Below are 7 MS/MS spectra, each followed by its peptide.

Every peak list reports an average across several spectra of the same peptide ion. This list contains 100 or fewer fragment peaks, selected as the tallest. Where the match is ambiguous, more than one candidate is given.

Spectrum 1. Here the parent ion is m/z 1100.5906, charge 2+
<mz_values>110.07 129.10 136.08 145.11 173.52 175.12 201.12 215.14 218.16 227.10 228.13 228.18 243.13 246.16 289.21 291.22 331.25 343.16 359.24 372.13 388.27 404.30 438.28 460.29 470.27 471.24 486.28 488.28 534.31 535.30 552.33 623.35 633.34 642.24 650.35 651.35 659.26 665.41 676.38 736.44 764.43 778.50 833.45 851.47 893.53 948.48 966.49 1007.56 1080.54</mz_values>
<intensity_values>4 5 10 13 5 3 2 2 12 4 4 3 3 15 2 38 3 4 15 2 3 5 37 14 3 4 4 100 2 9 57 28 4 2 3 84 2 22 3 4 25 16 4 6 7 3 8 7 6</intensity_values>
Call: [iTRAQ4plex]-TLEYISDNLNDLINFK[iTRAQ4plex], probability 99%
Fragment ions:
m/z 291.22: y1
m/z 438.28: y2
m/z 552.33: y3
m/z 665.41: y4
m/z 778.50: y5
m/z 893.53: y6
m/z 1007.56: y7
m/z 246.16: b1
m/z 359.24: b2
m/z 488.28: b3
m/z 651.35: b4
m/z 764.43: b5
m/z 851.47: b6
m/z 966.49: b7
m/z 1080.54: b8
m/z 534.31: y3-H2O
m/z 535.30: y3-NH3
m/z 470.27: b3-H2O
m/z 633.34: b4-H2O
m/z 833.45: b6-H2O
m/z 948.48: b7-H2O
m/z 218.16: a1
m/z 331.25: a2
m/z 460.29: a3
m/z 623.35: a4
m/z 736.44: a5
m/z 201.12: int. IS
m/z 215.14: int. LE-CO
m/z 228.13: int. NL
m/z 243.13: int. LE
m/z 343.16: int. DNL
m/z 136.08: imm Y
m/z 145.11: tag ion

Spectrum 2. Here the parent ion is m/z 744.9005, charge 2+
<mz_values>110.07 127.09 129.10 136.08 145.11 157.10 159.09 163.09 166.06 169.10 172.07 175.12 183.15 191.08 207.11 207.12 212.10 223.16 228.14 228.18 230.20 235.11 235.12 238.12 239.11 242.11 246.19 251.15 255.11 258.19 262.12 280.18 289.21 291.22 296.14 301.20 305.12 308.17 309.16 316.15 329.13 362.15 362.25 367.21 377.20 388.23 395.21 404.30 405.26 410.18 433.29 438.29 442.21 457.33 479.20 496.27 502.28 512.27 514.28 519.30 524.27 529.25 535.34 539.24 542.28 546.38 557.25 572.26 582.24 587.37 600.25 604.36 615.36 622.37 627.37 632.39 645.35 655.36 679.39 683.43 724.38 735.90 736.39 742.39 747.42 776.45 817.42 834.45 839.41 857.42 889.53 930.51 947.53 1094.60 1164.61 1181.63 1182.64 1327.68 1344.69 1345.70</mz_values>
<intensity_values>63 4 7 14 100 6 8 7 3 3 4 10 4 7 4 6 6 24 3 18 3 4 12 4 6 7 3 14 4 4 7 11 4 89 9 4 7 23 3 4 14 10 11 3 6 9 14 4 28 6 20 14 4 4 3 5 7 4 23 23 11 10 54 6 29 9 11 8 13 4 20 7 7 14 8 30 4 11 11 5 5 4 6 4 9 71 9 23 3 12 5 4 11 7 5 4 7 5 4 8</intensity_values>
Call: [iTRAQ4plex]-YSFLSDLNNK[iTRAQ4plex], probability 99%
Fragment ions:
m/z 291.22: y1
m/z 405.26: y2
m/z 519.30: y3
m/z 632.39: y4
m/z 747.42: y5
m/z 834.45: y6
m/z 947.53: y7
m/z 1094.60: y8
m/z 1181.63: y9
m/z 308.17: b1
m/z 395.21: b2
m/z 542.28: b3
m/z 655.36: b4
m/z 742.39: b5
m/z 857.42: b6
m/z 388.23: y2-NH3
m/z 502.28: y3-NH3
m/z 615.36: y4-NH3
m/z 817.42: y6-NH3
m/z 930.51: y7-NH3
m/z 1164.61: y9-NH3
m/z 377.20: b2-H2O
m/z 524.27: b3-H2O
m/z 724.38: b5-H2O
m/z 839.41: b6-H2O
m/z 280.18: a1
m/z 367.21: a2
m/z 514.28: a3
m/z 627.37: a4
m/z 735.90: precursor-H2O++
m/z 736.39: precursor-NH3++
m/z 316.15: int. LSD
m/z 136.08: imm Y
m/z 145.11: tag ion

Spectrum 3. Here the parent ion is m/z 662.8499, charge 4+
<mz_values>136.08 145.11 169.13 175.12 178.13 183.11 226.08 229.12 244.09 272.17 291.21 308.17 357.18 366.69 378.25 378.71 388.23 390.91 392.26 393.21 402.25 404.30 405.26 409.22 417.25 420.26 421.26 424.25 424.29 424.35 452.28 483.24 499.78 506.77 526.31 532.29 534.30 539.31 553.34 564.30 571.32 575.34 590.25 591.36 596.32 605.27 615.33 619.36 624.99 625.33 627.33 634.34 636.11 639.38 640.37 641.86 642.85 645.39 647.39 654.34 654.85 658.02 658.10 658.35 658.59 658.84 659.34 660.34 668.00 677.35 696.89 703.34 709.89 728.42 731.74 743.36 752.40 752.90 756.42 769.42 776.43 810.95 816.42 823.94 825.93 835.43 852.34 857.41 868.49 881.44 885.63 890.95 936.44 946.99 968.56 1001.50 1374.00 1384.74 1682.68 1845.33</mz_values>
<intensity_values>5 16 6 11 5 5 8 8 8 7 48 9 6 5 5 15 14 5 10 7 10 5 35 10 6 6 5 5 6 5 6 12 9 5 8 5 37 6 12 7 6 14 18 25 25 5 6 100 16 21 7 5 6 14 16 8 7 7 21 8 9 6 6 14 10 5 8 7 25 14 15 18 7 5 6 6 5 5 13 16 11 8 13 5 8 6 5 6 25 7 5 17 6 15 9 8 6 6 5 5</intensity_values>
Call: [iTRAQ4plex]-YTPLHIEEEK[iTRAQ4plex]NTEEIENK[iTRAQ4plex], probability 99%
Fragment ions:
m/z 291.21: y1
m/z 405.26: y2
m/z 534.30: y3
m/z 647.39: y4
m/z 776.43: y5
m/z 825.93: y11++
m/z 946.99: y13++
m/z 677.35: y14+++
m/z 308.17: b1
m/z 409.22: b2
m/z 619.36: b4
m/z 756.42: b5
m/z 378.71: b5++
m/z 499.78: b7++
m/z 564.30: b8++
m/z 624.99: b13+++
m/z 1001.50: b14++
m/z 668.00: b14+++
m/z 388.23: y2-NH3
m/z 752.40: y10-H2O++
m/z 752.90: y10-NH3++
m/z 881.44: y12-H2O++
m/z 591.36: a4
m/z 728.42: a5
m/z 658.35: precursor-H2O++++
m/z 658.59: precursor-NH3++++
m/z 226.08: int. EN-H2O
m/z 244.09: int. EN
m/z 357.18: int. IEN
m/z 402.25: int. EK[iTRAQ4plex]
m/z 660.34: int. EEEK[iTRAQ4plex]
m/z 136.08: imm Y
m/z 145.11: tag ion
m/z 625.33: b13+++ isotope
m/z 658.84: precursor-NH3++++ isotope

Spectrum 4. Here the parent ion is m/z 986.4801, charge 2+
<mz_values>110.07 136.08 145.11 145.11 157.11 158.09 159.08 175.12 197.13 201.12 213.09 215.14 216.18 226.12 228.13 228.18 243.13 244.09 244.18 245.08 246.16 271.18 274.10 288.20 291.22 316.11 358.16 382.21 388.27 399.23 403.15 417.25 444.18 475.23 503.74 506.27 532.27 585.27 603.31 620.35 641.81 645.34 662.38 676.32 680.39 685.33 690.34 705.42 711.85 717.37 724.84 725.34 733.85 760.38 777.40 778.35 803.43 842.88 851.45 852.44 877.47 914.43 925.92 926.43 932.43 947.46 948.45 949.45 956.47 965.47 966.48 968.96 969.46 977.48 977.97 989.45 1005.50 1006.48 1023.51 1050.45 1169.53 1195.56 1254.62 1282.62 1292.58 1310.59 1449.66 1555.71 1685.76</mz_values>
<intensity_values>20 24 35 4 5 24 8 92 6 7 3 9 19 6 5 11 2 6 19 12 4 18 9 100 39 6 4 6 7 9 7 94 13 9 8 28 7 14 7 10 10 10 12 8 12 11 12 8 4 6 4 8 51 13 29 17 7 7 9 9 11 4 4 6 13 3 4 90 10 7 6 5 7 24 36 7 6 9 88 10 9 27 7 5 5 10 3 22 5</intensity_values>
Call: [iTRAQ4plex]-VFDRDGDGYISADELR, probability 99%
Fragment ions:
m/z 175.12: y1
m/z 288.20: y2
m/z 417.25: y3
m/z 532.27: y4
m/z 603.31: y5
m/z 690.34: y6
m/z 803.43: y7
m/z 966.48: y8
m/z 1023.51: y9
m/z 1195.56: y11
m/z 1310.59: y12
m/z 733.85: y13++
m/z 244.18: b1
m/z 506.27: b3
m/z 662.38: b4
m/z 777.40: b5
m/z 949.45: b7
m/z 1006.48: b8
m/z 503.74: b8++
m/z 1169.53: b9
m/z 585.27: b9++
m/z 1282.62: b10
m/z 641.81: b10++
m/z 685.33: b11++
m/z 1555.71: b13
m/z 778.35: b13++
m/z 842.88: b14++
m/z 157.11: y1-H2O
m/z 158.09: y1-NH3
m/z 271.18: y2-NH3
m/z 399.23: y3-H2O
m/z 1005.50: y9-H2O
m/z 1292.58: y12-H2O
m/z 1449.66: y13-NH3
m/z 724.84: y13-H2O++
m/z 725.34: y13-NH3++
m/z 645.34: b4-NH3
m/z 760.38: b5-NH3
m/z 932.43: b7-NH3
m/z 989.45: b8-NH3
m/z 676.32: b11-H2O++
m/z 711.85: b12-H2O++
m/z 216.18: a1
m/z 1254.62: a10
m/z 977.48: precursor-H2O++
m/z 977.97: precursor-NH3++
m/z 159.08: int. SA
m/z 201.12: int. IS
m/z 215.14: int. EL-CO
m/z 243.13: int. EL
m/z 245.08: int. DE
m/z 274.10: int. SAD
m/z 316.11: int. ADE
m/z 358.16: int. DEL
m/z 403.15: int. SADE
m/z 444.18: int. DRDG
m/z 136.08: imm Y
m/z 145.11: tag ion

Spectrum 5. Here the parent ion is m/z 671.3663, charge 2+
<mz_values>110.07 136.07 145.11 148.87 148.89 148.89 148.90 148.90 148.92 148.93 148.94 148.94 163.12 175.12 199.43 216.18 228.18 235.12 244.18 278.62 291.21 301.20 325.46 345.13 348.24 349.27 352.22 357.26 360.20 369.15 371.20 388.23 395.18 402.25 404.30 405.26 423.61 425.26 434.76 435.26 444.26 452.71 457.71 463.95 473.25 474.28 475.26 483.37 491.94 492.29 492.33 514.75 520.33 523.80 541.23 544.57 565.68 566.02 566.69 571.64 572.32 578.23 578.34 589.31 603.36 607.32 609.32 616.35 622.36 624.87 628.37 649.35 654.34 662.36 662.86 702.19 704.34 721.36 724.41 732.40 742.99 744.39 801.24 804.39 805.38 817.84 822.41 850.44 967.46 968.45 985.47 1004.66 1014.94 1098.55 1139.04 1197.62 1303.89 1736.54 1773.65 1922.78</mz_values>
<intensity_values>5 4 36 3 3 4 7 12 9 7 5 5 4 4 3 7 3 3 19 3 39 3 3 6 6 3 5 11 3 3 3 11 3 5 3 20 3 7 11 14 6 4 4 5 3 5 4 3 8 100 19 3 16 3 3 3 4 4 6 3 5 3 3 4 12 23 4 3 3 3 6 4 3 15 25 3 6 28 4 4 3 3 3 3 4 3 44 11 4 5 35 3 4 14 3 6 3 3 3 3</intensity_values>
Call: [iTRAQ4plex]-VIYTNDSNK[iTRAQ4plex], probability 99%
Fragment ions:
m/z 291.21: y1
m/z 405.26: y2
m/z 492.29: y3
m/z 607.32: y4
m/z 721.36: y5
m/z 822.41: y6
m/z 985.47: y7
m/z 1098.55: y8
m/z 244.18: b1
m/z 357.26: b2
m/z 520.33: b3
m/z 850.44: b6
m/z 388.23: y2-NH3
m/z 474.28: y3-H2O
m/z 475.26: y3-NH3
m/z 589.31: y4-H2O
m/z 704.34: y5-NH3
m/z 804.39: y6-H2O
m/z 805.38: y6-NH3
m/z 967.46: y7-H2O
m/z 968.45: y7-NH3
m/z 603.36: b4-H2O
m/z 216.18: a1
m/z 492.33: a3
m/z 662.36: precursor-H2O++
m/z 662.86: precursor-NH3++
m/z 136.07: imm Y
m/z 145.11: tag ion

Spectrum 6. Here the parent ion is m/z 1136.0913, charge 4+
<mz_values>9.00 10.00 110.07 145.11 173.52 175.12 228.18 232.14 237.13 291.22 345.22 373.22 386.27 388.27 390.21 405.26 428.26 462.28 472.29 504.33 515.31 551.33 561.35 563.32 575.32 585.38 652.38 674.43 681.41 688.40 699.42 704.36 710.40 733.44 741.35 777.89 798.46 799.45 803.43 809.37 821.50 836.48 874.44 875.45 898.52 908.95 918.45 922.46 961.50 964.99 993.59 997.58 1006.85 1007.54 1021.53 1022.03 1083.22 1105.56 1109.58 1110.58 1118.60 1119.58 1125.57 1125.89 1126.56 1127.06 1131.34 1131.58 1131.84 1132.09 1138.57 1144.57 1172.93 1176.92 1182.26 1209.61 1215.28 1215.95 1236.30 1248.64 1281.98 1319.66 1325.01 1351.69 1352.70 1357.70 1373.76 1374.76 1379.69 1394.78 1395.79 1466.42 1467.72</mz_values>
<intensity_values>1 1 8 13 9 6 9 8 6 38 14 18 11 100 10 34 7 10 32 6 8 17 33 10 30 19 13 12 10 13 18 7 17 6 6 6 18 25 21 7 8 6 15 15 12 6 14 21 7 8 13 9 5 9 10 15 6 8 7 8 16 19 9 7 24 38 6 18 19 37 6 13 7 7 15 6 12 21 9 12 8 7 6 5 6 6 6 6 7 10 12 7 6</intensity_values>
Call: [iTRAQ4plex]-VEVLNHNGETTSFYNEVEK[iTRAQ4plex]HK[iTRAQ4plex]ENNEGIVVFTYPK[iTRAQ4plex], probability 90%
Fragment ions:
m/z 291.22: y1
m/z 388.27: y2
m/z 551.33: y3
m/z 652.38: y4
m/z 799.45: y5
m/z 898.52: y6
m/z 997.58: y7
m/z 1319.66: y30+++
m/z 373.22: b2
m/z 472.29: b3
m/z 585.38: b4
m/z 699.42: b5
m/z 836.48: b6
m/z 1007.54: b8
m/z 1125.57: b25+++
m/z 1144.57: b26+++
m/z 1182.26: b27+++
m/z 1215.28: b28+++
m/z 681.41: b5-H2O
m/z 704.36: b12-H2O++
m/z 777.89: b13-H2O++
m/z 345.22: a2
m/z 1131.58: precursor-H2O++++
m/z 1131.84: precursor-NH3++++
m/z 110.07: imm H
m/z 145.11: tag ion
m/z 1125.89: b25+++ isotope
m/z 1132.09: precursor-NH3++++ isotope

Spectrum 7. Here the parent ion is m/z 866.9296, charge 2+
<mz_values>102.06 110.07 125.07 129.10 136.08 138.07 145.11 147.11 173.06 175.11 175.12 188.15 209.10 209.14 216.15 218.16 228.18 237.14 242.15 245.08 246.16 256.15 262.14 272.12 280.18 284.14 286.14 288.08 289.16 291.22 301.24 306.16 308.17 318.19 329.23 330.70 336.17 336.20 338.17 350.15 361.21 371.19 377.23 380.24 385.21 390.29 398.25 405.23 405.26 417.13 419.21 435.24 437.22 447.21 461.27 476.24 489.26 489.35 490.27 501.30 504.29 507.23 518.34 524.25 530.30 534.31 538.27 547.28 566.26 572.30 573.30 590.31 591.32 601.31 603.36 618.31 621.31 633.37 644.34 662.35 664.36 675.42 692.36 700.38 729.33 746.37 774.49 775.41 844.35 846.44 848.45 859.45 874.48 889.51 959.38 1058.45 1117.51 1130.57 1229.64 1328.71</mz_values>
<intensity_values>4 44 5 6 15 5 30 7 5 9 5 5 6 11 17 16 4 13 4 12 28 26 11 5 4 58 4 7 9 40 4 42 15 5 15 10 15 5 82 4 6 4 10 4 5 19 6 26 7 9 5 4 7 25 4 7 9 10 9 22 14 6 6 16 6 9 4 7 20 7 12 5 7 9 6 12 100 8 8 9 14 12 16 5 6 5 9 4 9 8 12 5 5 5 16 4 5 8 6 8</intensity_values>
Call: [iTRAQ4plex]-YEEYDDVGEVVK[iTRAQ4plex], probability 99%
Fragment ions:
m/z 291.22: y1
m/z 390.29: y2
m/z 489.35: y3
m/z 675.42: y5
m/z 774.49: y6
m/z 889.51: y7
m/z 308.17: b1
m/z 437.22: b2
m/z 566.26: b3
m/z 729.33: b4
m/z 844.35: b5
m/z 959.38: b6
m/z 1058.45: b7
m/z 419.21: b2-H2O
m/z 280.18: a1
m/z 538.27: a3
m/z 102.06: imm E
m/z 136.08: imm Y
m/z 145.11: tag ion

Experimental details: The material is from Plasmodium falciparum. Fragmented by HCD.